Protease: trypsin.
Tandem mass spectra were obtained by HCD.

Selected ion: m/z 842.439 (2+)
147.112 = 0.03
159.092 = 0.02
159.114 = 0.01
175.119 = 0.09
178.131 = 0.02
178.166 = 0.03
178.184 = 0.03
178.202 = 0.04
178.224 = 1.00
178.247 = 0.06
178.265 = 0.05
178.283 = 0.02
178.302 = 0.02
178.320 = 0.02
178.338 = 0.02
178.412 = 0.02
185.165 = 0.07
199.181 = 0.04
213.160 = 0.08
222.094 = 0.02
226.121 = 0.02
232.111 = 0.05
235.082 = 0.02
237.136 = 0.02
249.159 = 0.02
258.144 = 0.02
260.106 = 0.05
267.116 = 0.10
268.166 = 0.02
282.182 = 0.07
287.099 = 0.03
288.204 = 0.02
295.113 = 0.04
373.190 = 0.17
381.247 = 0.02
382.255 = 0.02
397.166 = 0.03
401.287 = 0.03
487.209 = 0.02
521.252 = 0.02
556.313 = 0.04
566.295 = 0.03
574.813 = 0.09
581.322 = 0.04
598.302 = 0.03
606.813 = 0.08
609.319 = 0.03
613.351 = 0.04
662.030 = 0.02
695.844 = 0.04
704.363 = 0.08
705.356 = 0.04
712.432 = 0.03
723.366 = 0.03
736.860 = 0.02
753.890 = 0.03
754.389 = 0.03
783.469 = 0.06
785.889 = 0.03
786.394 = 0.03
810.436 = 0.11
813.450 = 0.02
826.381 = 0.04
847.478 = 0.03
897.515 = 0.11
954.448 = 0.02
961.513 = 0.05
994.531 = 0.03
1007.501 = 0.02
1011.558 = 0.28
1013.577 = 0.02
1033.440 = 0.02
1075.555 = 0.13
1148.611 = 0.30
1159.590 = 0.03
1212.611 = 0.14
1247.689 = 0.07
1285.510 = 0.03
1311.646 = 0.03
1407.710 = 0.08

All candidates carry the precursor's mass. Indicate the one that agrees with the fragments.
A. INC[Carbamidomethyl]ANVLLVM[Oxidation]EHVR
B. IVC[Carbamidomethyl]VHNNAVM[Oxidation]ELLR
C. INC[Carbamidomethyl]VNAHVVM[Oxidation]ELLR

Answer B: IVC[Carbamidomethyl]VHNNAVM[Oxidation]ELLR. Count the b and y ions that match: 5 for A, 14 for B and 5 for C.

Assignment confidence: near certain, 99%
Marked peaks:
y1	175.119
a2	185.165
b2	213.160
y2	288.204
b3	373.190
internal-C[Carbamidomethyl]VH	397.166
y3	401.287
y10-CH4SO++	574.813
a5	581.322
y10-NH3++	598.302
y10++	606.813
b5	609.319
b6-H2O	705.356
y6-CH4SO	712.432
b6	723.366
y13-CH4SO++	753.890
y13-CH4SO++ isotope	754.389
y7-CH4SO	783.469
y13++	785.889
y13++ isotope	786.394
parent-CH4SO++	810.436
y7	847.478
y8-CH4SO	897.515
y8	961.513
b9	1007.501
y9-CH4SO	1011.558
y9	1075.555
y10-CH4SO	1148.611
y10	1212.611
y11-CH4SO	1247.689
y12-CH4SO	1407.710